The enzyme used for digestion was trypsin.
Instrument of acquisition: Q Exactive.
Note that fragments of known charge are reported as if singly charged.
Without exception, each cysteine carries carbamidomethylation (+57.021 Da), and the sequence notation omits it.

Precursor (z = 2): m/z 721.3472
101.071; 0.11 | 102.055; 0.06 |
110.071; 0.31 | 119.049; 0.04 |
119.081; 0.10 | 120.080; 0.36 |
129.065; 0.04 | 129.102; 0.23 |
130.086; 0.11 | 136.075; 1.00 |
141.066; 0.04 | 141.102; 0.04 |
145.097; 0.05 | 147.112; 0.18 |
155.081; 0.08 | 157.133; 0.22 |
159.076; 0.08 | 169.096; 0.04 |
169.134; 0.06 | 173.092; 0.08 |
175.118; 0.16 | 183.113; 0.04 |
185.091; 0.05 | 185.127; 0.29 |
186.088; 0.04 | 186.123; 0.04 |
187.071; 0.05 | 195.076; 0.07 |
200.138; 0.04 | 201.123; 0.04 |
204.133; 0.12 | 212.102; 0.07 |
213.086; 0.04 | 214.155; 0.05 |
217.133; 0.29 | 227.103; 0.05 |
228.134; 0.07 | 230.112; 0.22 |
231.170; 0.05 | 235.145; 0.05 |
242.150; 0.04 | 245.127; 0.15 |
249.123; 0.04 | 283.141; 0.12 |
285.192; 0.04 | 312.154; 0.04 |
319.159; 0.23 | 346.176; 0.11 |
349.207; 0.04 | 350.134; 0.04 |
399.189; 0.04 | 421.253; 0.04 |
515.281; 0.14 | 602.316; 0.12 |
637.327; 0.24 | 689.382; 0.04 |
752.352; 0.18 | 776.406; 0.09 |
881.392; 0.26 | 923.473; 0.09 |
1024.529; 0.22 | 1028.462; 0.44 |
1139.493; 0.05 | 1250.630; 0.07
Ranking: {"LATQFEDSEFVR": "90%"}
Modified residues: none; Chemical formula: C64H96N16O22; Mass error: -6.0 ppm; Explained intensity: 30%
Assignments: y1 175.118; y3 421.253; y5 637.327; y6 752.352; y7 881.392; y8 1028.462; b2 185.127; y9-NH3 1139.493; a2 157.133; imm Q 101.071; imm E 102.055; imm F 120.080